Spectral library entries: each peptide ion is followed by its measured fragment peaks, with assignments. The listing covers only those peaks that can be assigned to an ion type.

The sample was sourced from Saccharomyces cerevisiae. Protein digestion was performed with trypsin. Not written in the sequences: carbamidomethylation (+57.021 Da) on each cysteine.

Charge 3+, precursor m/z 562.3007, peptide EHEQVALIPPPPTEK
378.139 12 b3-H2O+
474.254 23 y4+
524.209 49 b4+
553.297 13 y5-H2O+
571.307 100 y5+
666.316 11 a6+
668.358 23 y6+
694.326 31 b6+
765.413 30 y7+
Match confidence: 99%